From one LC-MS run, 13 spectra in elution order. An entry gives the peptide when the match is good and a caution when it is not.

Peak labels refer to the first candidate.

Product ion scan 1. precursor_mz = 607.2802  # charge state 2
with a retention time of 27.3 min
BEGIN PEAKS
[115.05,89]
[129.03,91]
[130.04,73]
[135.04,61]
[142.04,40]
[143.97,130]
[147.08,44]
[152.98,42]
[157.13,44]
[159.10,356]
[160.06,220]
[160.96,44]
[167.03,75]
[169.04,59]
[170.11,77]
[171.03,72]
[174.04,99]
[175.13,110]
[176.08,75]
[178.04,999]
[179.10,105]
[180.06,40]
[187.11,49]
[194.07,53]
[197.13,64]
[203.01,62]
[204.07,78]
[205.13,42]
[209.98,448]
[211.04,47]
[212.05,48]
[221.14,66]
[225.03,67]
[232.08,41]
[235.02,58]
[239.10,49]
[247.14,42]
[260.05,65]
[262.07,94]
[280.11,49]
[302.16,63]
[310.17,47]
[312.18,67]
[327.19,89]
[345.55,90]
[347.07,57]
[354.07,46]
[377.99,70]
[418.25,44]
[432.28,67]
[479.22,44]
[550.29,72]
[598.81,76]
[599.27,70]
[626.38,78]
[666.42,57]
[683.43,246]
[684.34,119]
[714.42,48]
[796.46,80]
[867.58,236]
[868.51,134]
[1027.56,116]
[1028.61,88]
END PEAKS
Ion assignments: 175.13 y1+, 432.28 y3+, 626.38 y4+, 683.43 y5+, 796.46 y6+, 867.58 y7+, 1027.56 y8+, 347.07 b2+, 418.25 b3+, 157.13 y1-H2O+, 666.42 y5-NH3+, 684.34 y5+ 13C, 868.51 y7+ 13C, 1028.61 y8+ 13C
Proposed peptide: WC[+57.0215]AIGH[+57.0215]QER
Certainty: 0.70
Runners-up: none

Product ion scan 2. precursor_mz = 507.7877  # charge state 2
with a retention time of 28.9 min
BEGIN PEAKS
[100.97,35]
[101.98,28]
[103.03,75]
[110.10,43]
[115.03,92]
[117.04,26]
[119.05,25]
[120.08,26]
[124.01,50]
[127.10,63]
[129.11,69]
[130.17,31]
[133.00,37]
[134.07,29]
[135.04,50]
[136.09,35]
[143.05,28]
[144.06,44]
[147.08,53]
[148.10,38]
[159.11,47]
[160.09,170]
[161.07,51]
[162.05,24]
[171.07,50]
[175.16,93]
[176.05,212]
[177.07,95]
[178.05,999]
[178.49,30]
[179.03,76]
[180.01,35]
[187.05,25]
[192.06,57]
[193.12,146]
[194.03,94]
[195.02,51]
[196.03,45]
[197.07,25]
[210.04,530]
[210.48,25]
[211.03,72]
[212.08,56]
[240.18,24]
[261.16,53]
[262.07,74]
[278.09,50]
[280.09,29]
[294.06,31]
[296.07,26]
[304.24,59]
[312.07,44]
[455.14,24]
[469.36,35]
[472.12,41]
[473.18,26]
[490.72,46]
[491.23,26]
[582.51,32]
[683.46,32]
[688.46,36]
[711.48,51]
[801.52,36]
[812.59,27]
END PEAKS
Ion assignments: 175.16 y1+, 304.24 y2+, 688.46 y5+, 801.52 y6+, 115.03 b2+, 711.48 b7+
Proposed peptide: GGVIREVER
Certainty: 0.50
Runners-up: AAALKQQER (confidence 0.10)

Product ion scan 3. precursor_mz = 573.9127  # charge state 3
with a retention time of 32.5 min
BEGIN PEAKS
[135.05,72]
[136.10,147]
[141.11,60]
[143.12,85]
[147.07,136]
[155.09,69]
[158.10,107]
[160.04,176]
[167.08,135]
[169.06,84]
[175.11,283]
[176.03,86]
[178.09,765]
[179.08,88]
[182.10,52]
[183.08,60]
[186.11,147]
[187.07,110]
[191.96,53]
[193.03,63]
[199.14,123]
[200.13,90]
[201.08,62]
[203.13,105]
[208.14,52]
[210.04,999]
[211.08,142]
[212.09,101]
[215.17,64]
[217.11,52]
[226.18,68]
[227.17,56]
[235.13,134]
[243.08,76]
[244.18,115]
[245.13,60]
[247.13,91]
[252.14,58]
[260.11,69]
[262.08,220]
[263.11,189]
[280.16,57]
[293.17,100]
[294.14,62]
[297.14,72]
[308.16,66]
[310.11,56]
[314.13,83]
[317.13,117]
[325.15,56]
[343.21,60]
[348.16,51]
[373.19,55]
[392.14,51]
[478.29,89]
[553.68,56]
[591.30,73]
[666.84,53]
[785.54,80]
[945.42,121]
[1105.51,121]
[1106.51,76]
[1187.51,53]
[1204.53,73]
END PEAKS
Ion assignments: 147.07 y1+, 262.08 y2+, 478.29 y4+, 591.30 y5+, 785.54 y6+, 945.42 y7+, 1105.51 y8+, 1204.53 y9+, 666.84 y11++, 203.13 b2+, 317.13 b3+, 308.16 b7++, 244.18 y2-H2O+, 373.19 y3-H2O+, 1187.51 y9-NH3+, 175.11 a2+, 1106.51 y8+ 13C
Proposed peptide: MANAGAVC[+57.0215]C[+57.0215]H[+57.0215]LSEDK
Certainty: 0.75
Runners-up: none

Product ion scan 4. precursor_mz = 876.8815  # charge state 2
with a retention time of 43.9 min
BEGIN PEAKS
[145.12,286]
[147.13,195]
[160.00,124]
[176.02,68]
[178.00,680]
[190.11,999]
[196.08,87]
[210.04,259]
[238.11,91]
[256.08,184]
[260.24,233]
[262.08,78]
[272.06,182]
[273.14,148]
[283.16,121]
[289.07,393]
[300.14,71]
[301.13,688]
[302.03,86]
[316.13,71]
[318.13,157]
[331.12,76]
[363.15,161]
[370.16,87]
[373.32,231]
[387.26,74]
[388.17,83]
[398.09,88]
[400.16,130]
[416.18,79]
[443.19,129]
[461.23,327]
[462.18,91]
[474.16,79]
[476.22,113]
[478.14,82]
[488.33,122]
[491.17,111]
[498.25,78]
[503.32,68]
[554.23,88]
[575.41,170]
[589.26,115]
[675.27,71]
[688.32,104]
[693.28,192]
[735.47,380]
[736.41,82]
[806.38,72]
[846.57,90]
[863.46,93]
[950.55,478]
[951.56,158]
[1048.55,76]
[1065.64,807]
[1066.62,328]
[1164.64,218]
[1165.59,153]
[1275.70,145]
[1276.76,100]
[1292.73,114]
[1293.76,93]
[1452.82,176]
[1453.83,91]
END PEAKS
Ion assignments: 147.13 y1+, 260.24 y2+, 373.32 y3+, 488.33 y4+, 575.41 y5+, 735.47 y6+, 863.46 y7+, 950.55 y8+, 1065.64 y9+, 1164.64 y10+, 1292.73 y11+, 1452.82 y12+, 301.13 b2+, 461.23 b3+, 589.26 b4+, 688.32 b5+, 846.57 y7-NH3+, 1048.55 y9-NH3+, 1275.70 y11-NH3+, 283.16 b2-H2O+, 443.19 b3-H2O+, 145.12 a1+, 462.18 b3+ 13C, 736.41 y6+ 13C, 951.56 y8+ 13C, 1066.62 y9+ 13C, 1165.59 y10+ 13C, 1276.76 y11-NH3+ 13C, 1293.76 y11+ 13C, 1453.83 y12+ 13C
Proposed peptide: [+57.0215]-DQC[+57.0215]QVDSQC[+57.0215]SDLLK
Certainty: 0.35
Runners-up: D[+57.0215]QC[+57.0215]QVDSQC[+57.0215]SDLLK (confidence 0.30)

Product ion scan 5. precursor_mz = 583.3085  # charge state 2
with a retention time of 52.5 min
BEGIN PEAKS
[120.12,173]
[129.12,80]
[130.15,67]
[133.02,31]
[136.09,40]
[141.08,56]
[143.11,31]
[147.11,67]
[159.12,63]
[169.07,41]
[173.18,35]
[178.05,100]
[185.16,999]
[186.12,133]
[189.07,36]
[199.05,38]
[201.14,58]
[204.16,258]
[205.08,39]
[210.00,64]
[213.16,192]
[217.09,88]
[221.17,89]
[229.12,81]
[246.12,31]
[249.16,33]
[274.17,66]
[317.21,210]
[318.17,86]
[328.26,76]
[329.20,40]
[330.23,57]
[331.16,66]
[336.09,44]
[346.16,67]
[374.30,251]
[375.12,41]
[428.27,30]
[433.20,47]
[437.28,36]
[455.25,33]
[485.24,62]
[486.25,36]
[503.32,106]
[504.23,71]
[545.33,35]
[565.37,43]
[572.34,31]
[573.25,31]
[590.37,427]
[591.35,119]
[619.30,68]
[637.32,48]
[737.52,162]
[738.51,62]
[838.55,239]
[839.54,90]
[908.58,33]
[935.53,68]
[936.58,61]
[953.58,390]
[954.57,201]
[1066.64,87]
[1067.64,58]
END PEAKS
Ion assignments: 147.11 y1+, 317.21 y3+, 503.32 y4+, 590.37 y5+, 737.52 y6+, 838.55 y7+, 953.58 y8+, 1066.64 y9+, 213.16 b2+, 328.26 b3+, 129.12 y1-H2O+, 485.24 y4-H2O+, 572.34 y5-H2O+, 935.53 y8-H2O+, 185.16 a2+, 120.12 F immonium, 591.35 y5+ 13C, 738.51 y6+ 13C, 839.54 y7+ 13C, 954.57 y8+ 13C, 1067.64 y9+ 13C
Proposed peptide: VLDTFSE[+57.0215]GLK
Certainty: 0.35
Runners-up: VLDTFSEGLK[+57.0215] (confidence 0.05)

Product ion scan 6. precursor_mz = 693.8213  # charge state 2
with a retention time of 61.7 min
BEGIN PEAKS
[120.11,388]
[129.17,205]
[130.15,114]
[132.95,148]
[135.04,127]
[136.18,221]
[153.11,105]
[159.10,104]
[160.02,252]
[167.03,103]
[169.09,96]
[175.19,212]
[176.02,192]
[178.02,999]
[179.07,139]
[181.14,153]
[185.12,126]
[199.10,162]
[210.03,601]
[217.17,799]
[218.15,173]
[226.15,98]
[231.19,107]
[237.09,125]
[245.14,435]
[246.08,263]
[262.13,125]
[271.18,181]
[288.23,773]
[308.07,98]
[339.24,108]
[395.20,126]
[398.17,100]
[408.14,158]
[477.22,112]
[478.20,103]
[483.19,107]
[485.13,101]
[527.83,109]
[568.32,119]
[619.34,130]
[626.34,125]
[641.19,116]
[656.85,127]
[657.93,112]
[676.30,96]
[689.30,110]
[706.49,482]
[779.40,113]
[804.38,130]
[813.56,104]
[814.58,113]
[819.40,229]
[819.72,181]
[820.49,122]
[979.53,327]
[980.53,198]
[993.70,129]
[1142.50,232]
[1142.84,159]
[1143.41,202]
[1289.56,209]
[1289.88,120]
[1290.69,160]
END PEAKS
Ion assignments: 175.19 y1+, 288.23 y2+, 619.34 y5+, 706.49 y6+, 819.40 y7+, 979.53 y8+, 1142.50 y9+, 1289.56 y10+, 245.14 b2+, 408.14 b3+, 568.32 b4+, 271.18 y2-NH3+, 689.30 y6-NH3+, 217.17 a2+, 120.11 F immonium, 136.18 Y immonium, 980.53 y8+ 13C
Proposed peptide: PFYC[+57.0215]LSSEDLR
Certainty: 0.99
Runners-up: none

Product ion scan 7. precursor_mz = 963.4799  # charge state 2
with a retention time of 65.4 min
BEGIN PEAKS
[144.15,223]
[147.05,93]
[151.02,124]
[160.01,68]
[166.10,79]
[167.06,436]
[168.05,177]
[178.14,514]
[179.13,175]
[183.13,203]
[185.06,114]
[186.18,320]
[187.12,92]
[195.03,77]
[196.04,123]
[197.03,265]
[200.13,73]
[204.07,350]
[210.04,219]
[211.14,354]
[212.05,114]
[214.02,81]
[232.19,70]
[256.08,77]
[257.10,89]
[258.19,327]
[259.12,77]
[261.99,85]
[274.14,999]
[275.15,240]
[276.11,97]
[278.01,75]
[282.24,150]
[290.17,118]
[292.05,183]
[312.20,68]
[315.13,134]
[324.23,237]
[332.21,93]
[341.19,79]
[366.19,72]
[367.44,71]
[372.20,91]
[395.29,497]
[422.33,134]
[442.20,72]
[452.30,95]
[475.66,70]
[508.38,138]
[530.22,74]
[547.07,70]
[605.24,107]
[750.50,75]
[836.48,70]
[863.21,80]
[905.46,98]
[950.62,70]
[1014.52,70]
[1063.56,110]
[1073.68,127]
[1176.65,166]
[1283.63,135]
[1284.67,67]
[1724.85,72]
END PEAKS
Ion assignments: 147.05 y1+, 422.33 y3+, 750.50 y6+, 1073.68 y9+, 195.03 b1+, 332.21 b2+, 605.24 b5+, 950.62 b8+, 1063.56 b9+, 1176.65 b10+, 257.10 y2-H2O+, 258.19 y2-NH3+, 836.48 b7-NH3+, 167.06 a1+
Proposed peptide: [+57.0215]-HHGSEFTPLLQAEFQK
Certainty: 0.20
Runners-up: H[+57.0215]HGSEFTPLLQAEFQK (confidence 0.15); HH[+57.0215]GSEFTPLLQAEFQK (confidence 0.05)

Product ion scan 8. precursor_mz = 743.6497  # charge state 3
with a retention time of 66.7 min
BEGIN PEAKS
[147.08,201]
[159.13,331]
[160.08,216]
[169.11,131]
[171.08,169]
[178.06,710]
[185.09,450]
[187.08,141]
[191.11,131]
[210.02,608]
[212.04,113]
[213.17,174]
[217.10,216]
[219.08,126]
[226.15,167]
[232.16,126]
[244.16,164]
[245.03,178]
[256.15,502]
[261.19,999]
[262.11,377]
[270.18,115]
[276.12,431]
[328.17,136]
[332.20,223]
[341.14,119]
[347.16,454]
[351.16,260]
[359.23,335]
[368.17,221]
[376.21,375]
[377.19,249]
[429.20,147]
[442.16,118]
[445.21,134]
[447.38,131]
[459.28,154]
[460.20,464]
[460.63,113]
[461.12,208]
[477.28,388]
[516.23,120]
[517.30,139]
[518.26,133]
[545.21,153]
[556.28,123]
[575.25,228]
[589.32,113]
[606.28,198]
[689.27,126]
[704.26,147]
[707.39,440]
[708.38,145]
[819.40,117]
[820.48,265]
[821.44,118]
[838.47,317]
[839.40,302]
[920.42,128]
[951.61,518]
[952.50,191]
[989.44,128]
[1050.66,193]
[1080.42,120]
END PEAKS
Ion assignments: 147.08 y1+, 261.19 y2+, 376.21 y3+, 477.28 y4+, 606.28 y5+, 707.39 y6+, 838.47 y7+, 951.61 y8+, 1050.66 y9+, 276.12 b2+, 347.16 b3+, 460.20 b4+, 575.25 b5+, 704.26 b6+, 920.42 b8+, 1080.42 b9+, 244.16 y2-NH3+, 359.23 y3-NH3+, 459.28 y4-H2O+, 589.32 y5-NH3+, 708.38 y6+ 13C, 952.50 y8+ 13C
Proposed peptide: DC[+57.0215]ALDEDTC[+57.0215]VVIMTETN[+0.9840]NK
Certainty: 0.55
Runners-up: DC[+57.0215]ALDEDTC[+57.0215]VVIMTETNN[+0.9840]K (confidence 0.40)

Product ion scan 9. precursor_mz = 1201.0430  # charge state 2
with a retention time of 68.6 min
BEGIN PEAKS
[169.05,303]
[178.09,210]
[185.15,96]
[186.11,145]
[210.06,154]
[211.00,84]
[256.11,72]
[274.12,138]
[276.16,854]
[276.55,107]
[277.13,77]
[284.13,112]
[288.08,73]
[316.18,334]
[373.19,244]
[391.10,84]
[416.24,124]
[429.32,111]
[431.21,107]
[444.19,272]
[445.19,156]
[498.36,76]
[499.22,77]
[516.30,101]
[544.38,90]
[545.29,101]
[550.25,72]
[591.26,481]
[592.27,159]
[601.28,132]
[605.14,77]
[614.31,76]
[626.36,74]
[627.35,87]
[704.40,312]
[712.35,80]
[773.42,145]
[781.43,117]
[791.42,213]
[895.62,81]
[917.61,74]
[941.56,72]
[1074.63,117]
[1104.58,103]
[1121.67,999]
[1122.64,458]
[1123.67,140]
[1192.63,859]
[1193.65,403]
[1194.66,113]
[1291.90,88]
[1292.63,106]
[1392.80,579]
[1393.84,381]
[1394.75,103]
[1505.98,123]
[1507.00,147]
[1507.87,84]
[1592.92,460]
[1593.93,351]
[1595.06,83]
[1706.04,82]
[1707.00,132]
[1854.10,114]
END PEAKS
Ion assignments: 592.27 y5+, 373.19 b3+, 444.19 b4+, 591.26 b5+, 704.40 b6+, 791.42 b7+, 1104.58 b10+, 431.21 y3-NH3+, 773.42 b7-H2O+, 416.24 a4+, 276.16 b2+ or y2+
Proposed peptide: C[+57.0215]DPAFLSITVAPENYMGSD[+57.0215]TR
Certainty: 0.25
Runners-up: C[+57.0215]DPAFLSITVAPENYM[+57.0215]GSDTR (confidence 0.05)

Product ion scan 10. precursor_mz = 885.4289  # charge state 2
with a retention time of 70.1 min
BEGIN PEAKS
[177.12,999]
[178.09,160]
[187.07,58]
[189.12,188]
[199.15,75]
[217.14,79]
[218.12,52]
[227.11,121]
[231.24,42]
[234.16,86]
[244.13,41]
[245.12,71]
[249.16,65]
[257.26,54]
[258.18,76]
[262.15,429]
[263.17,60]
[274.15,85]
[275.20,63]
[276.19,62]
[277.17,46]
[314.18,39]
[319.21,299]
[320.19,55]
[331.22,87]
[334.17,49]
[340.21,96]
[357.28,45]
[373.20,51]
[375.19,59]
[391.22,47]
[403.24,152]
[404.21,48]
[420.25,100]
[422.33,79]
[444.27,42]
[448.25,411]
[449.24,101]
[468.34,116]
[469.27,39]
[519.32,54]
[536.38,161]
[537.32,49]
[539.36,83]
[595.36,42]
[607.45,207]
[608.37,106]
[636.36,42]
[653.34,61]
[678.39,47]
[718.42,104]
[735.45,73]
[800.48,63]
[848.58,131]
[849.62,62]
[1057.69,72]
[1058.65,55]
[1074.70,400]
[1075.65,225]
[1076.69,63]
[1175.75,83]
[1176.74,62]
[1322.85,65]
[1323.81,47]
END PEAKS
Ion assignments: 422.33 y3+, 536.38 y4+, 607.45 y5+, 735.45 y6+, 848.58 y7+, 1074.70 y9+, 1175.75 y10+, 1322.85 y11+, 262.15 b2+, 319.21 b3+, 448.25 b4+, 595.36 b5+, 257.26 y2-H2O+, 258.18 y2-NH3+, 519.32 y4-NH3+, 718.42 y6-NH3+, 1057.69 y9-NH3+, 244.13 b2-H2O+, 678.39 b6-H2O+, 177.12 a1+, 234.16 a2+, 420.25 a4+, 449.24 b4+ 13C, 537.32 y4+ 13C, 608.37 y5+ 13C, 849.62 y7+ 13C, 1058.65 y9-NH3+ 13C, 1075.65 y9+ 13C, 1176.74 y10+ 13C, 1323.81 y11+ 13C
Proposed peptide: [+57.0215]-FGGEFTPELQANFQK
Certainty: 0.70
Runners-up: none

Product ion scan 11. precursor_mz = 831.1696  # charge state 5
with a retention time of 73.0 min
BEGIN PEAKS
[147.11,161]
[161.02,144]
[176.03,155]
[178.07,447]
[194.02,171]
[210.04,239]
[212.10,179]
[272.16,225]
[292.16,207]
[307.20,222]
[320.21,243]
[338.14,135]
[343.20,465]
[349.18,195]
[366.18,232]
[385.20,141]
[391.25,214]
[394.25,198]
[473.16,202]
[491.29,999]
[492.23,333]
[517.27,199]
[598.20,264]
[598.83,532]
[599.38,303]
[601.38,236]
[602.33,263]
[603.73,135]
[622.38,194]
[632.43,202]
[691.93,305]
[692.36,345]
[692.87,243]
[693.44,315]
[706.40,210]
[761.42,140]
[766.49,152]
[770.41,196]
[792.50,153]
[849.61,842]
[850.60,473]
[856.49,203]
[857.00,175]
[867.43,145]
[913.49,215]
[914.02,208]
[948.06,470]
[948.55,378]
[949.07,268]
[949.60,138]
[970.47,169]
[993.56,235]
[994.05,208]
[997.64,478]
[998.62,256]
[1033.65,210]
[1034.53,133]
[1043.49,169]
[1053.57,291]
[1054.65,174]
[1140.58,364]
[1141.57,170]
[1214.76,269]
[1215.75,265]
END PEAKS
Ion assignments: 147.11 y1+, 307.20 y2+, 394.25 y3+, 491.29 y4+, 766.49 y6+, 867.43 y7+, 1053.57 y9+, 1140.58 y10+, 343.20 b3+, 997.64 b10+, 601.38 y5-H2O+, 602.33 y5-NH3+, 856.49 a9+, 492.23 y4+ 13C, 998.62 b10+ 13C, 1054.65 y9+ 13C, 1141.57 y10+ 13C
Proposed peptide: RADPSAQTGIC[+57.0215]MAVE[+57.0215]GDNC[+57.0215]VFDGVIYQSGETFQPSC[+57.0215]K
Certainty: 0.10
Runners-up: RADPSAQTGIC[+57.0215]M[+57.0215]AVEGDNC[+57.0215]VFDGVIYQSGETFQPSC[+57.0215]K (confidence 0.05); RADPSAQTGIC[+57.0215]MAVEGDNC[+57.0215]VFD[+57.0215]GVIYQSGETFQPSC[+57.0215]K (confidence 0.05); RADPSAQTGIC[+57.0215]MAVEGD[+57.0215]NC[+57.0215]VFDGVIYQSGETFQPSC[+57.0215]K (confidence 0.05)

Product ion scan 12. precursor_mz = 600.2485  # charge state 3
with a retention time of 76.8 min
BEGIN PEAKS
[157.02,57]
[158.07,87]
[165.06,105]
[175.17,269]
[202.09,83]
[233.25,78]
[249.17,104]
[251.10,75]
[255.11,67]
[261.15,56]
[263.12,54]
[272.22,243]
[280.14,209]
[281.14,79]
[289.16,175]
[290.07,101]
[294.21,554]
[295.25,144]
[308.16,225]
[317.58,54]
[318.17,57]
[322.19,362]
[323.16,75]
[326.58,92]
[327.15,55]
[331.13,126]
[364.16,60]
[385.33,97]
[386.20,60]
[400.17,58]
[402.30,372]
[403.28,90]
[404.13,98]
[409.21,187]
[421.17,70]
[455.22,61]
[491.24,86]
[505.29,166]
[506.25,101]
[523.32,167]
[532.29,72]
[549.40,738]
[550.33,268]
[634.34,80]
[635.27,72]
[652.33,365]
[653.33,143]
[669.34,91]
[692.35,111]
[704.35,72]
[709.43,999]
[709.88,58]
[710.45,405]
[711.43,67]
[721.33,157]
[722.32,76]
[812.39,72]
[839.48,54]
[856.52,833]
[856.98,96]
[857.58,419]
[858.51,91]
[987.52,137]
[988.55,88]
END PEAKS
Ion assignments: 175.17 y1+, 289.16 y2+, 402.30 y3+, 549.40 y4+, 709.43 y5+, 856.52 y6+, 987.52 y7+, 322.19 b2+, 409.21 b3+, 523.32 b4+, 652.33 b5+, 812.39 b6+, 158.07 y1-NH3+, 272.22 y2-NH3+, 385.33 y3-NH3+, 532.29 y4-NH3+, 692.35 y5-NH3+, 839.48 y6-NH3+, 505.29 b4-H2O+, 634.34 b5-H2O+, 294.21 a2+, 403.28 y3+ 13C, 550.33 y4+ 13C, 653.33 b5+ 13C, 988.55 y7+ 13C
Proposed peptide: [+57.0215]-TYSNEC[+57.0215]MFC[+57.0215]FLNR
Certainty: 0.70
Runners-up: none

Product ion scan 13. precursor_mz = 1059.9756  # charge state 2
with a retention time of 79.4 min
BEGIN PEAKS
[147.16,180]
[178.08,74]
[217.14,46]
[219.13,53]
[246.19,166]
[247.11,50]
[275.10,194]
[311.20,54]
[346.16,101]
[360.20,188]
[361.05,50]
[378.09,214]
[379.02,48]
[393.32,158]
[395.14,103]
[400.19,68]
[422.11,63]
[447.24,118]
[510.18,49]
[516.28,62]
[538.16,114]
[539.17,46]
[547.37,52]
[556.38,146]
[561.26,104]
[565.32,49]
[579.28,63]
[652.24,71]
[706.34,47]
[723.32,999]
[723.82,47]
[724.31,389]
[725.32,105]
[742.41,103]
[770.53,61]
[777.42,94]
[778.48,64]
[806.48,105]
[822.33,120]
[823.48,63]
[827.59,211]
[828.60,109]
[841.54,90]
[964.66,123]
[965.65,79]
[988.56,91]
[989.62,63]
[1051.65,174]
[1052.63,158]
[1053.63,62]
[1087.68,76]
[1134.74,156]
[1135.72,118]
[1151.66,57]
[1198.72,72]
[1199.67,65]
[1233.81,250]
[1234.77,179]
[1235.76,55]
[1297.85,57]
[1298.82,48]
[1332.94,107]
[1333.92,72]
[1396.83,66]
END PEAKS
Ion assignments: no ion series assigned
Proposed peptide: no peptide assigned

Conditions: Digestion: trypsin. Fragmentation technique: HCD. Fragment m/z values are accurate only to about 0.5.